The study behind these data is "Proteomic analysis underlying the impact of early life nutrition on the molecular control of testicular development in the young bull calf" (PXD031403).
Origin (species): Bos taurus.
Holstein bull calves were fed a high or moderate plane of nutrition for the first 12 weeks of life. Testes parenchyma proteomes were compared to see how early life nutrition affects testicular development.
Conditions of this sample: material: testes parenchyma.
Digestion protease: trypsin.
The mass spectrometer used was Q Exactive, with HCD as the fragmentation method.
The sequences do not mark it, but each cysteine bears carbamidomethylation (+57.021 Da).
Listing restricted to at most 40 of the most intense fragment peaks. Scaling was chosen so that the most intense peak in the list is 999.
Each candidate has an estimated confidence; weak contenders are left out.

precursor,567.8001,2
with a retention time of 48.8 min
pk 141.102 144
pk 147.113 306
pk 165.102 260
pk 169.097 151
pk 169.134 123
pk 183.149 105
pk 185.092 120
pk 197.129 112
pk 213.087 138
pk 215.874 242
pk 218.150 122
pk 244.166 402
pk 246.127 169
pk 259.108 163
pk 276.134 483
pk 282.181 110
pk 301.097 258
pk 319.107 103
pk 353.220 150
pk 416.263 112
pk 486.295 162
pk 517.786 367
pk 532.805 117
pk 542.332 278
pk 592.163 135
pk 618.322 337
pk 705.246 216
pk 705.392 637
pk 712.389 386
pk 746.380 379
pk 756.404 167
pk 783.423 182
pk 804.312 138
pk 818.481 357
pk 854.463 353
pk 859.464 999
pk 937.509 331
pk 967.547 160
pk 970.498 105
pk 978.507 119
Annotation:
416.263,y3
618.322,y5
746.380,y6
859.464,y7
276.134,b2
970.498,y8-NH3
259.108,b2-NH3
Best hit: FQLQSDQLR - high
Formula: C49H79N15O16
Calculated mass: 1133.5829 Da
Precursor mass error: +2.4 ppm
Backbone bonds with an ion: 4 of 8
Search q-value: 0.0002
Source protein: Galactose mutarotase (GALM, Q5EA79)
Position in protein: 22-30
Organism: Bos taurus
Neutral mass: 1133.586 Da
Residues the ladder does not order: F1-Q2, S5-D6, Q7-R9
Probably co-isolated: ASCLYGQLPK (2+), giving y1 147.113, y2 244.166, b3 319.107, y5 542.332, y6 705.392, y7 818.481, y8 978.507